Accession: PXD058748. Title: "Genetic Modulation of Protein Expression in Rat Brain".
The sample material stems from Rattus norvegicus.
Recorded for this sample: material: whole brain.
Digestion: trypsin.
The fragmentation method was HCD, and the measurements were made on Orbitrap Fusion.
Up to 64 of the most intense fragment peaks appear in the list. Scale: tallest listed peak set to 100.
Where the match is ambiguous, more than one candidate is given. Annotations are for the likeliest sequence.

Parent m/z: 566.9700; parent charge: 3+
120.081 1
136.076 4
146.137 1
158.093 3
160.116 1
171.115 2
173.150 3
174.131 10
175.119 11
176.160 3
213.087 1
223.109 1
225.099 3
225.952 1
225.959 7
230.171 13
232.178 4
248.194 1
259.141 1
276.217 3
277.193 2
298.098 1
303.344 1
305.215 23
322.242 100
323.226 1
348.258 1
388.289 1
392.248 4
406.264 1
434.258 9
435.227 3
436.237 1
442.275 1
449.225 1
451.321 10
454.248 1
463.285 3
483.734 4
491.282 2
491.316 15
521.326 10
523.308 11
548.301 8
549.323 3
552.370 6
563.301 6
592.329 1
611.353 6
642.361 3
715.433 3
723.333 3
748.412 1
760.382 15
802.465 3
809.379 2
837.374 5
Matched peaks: y1 +K(+304.21) = 451.321 | y2 +T = 552.370 | y3 +Y = 715.433 | y4 +S = 802.465 | b1 +(+304.21)-E = 434.258 | b2 +G = 491.282 | b3 +G = 548.301 | b5 +PD = 760.382 | b6^2 +H = 449.225 | b7-18^2 = 483.734 | a1 = 406.264 | a2 = 463.285 | imm. Y = 136.076 | tag ion = 305.215
Proposed peptide: (+304.21)-EGGPDHSYTK(+304.21)
Probability: 0.99
Matched intensity: 27%
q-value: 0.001
Protein match: Low-density lipoprotein receptor-related protein 4 (Lrp4, Q9QYP1)
Residues: 1795-1804
Organism: Rattus norvegicus
Neutral mass: 1697.888 Da
Stretches of unproven order: P4-D5